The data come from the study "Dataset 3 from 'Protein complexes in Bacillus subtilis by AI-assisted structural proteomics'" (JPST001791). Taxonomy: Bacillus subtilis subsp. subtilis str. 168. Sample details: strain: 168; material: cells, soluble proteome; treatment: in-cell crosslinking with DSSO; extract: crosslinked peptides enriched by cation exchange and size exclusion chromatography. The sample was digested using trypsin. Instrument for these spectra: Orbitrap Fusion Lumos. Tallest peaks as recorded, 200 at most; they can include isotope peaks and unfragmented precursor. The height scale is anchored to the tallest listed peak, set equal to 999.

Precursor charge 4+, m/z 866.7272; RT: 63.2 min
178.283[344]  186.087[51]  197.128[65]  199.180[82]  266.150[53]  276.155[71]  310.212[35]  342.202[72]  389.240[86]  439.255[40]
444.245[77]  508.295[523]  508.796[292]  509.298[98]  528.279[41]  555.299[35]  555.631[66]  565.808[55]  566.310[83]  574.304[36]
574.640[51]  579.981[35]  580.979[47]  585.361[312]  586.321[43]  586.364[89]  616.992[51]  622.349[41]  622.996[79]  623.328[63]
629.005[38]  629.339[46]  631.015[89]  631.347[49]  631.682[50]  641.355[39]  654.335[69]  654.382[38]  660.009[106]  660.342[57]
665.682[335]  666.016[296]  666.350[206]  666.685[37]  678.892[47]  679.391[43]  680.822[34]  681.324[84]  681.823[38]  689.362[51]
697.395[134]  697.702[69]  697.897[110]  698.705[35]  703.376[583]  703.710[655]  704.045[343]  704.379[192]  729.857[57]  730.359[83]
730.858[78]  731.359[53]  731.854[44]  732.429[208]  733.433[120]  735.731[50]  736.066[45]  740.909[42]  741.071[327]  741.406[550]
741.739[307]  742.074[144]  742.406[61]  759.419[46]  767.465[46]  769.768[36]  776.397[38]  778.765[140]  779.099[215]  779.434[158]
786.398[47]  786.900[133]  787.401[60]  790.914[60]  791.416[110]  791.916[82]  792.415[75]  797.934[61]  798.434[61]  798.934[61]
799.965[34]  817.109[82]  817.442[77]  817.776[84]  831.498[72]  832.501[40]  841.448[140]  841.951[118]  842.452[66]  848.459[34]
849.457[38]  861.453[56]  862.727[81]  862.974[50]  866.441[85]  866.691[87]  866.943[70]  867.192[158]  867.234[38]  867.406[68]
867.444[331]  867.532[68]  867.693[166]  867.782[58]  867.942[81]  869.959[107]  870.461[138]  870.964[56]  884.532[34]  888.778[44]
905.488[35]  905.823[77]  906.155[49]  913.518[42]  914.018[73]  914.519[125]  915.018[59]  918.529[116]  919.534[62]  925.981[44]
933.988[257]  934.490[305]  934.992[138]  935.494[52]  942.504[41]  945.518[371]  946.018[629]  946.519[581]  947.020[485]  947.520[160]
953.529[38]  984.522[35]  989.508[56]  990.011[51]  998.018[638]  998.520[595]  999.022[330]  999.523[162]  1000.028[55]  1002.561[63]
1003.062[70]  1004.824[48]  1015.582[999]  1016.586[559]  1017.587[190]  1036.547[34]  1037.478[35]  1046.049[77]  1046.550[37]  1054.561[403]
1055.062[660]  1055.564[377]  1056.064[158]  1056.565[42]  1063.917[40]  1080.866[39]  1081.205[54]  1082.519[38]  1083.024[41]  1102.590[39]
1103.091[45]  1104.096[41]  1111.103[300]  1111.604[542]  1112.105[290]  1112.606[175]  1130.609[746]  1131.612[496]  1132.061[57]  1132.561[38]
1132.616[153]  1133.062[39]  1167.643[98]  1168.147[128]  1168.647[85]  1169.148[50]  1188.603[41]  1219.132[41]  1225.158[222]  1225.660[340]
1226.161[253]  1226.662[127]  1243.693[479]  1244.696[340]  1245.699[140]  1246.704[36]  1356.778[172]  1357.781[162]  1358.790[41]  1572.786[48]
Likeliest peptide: KSDIPLLTQHFLSNSGQQLLIDPSVFPVLEK (confident)
Modifications: none
Chemical formula: C159H255N39O47
Error: +1.0 ppm
Taxon: Bacillus subtilis
Measured neutral mass: 3462.880 Da
Marked peaks: 186.087 = internal-GQ; 197.128 = internal-PV; 276.155 = y2; 310.212 = internal-PVL; 342.202 = internal-LID; 389.240 = y3; 439.255 = internal-DIPL; 444.245 = b4; 508.295 = y9^2; 508.796 = y9^2 iso1; 509.298 = y9^2 iso2; 528.279 = internal-PSVFP; 565.808 = y10^2; 585.361 = y5; 586.364 = y5 iso1; 622.349 = y11^2; 622.996 = b17^3; 623.328 = b17^3 iso1; 654.382 = b6; 665.682 = b18^3; 666.016 = b18^3 iso1; 666.350 = b18^3 iso2; 666.685 = b18^3 iso3; 678.892 = y12^2; 679.391 = y12^2 iso1; 697.395 = b12^2; 697.897 = b12^2 iso1; 703.376 = b19^3; 703.710 = b19^3 iso1; 704.045 = b19^3 iso2; 704.379 = b19^3 iso3; 732.429 = y6; 733.433 = y6 iso1; 740.909 = b13^2; 741.071 = b20^3; 741.406 = b20^3 iso1; 741.739 = b20^3 iso2; 742.074 = b20^3 iso3; 767.465 = b7; 778.765 = b21^3; 779.099 = b21^3 iso1; 779.434 = b21^3 iso2; 797.934 = b14^2; 798.434 = b14^2 iso1; 798.934 = b14^2 iso2; 817.109 = b22^3; 817.442 = b22^3 iso1; 817.776 = b22^3 iso2; 831.498 = y7; 832.501 = y7 iso1; 841.448 = b15^2; 841.951 = b15^2 iso1; 842.452 = b15^2 iso2; 849.457 = b23^3; 861.453 = b16-NH3^2; 869.959 = b16^2; 870.461 = b16^2 iso1; 870.964 = b16^2 iso2; 918.529 = y8; 919.534 = y8 iso1; 933.988 = b17^2; 934.490 = b17^2 iso1; 934.992 = b17^2 iso2; 935.494 = b17^2 iso3; 989.508 = b18-NH3^2; 990.011 = b18-NH3^2 iso1; 998.018 = b18^2; 998.520 = b18^2 iso1; 999.022 = b18^2 iso2; 999.523 = b18^2 iso3; 1015.582 = y9; 1016.586 = y9 iso1; 1017.587 = y9 iso2; 1046.049 = b19-NH3^2; 1046.550 = b19-NH3^2 iso1; 1054.561 = b19^2; 1055.062 = b19^2 iso1; 1055.564 = b19^2 iso2; 1056.064 = b19^2 iso3; 1102.590 = b20-NH3^2; 1103.091 = b20-NH3^2 iso1; 1111.103 = b20^2; 1111.604 = b20^2 iso1; 1112.105 = b20^2 iso2; 1112.606 = b20^2 iso3; 1130.609 = y10; 1131.612 = y10 iso1; 1132.616 = y10 iso2; 1167.643 = b21^2; 1168.147 = b21^2 iso1; 1168.647 = b21^2 iso2; 1169.148 = b21^2 iso3; 1225.158 = b22^2; 1225.660 = b22^2 iso1; 1226.161 = b22^2 iso2; 1226.662 = b22^2 iso3; 1243.693 = y11; 1244.696 = y11 iso1; 1245.699 = y11 iso2; 1246.704 = y11 iso3; 1356.778 = y12; 1357.781 = y12 iso1; 1358.790 = y12 iso2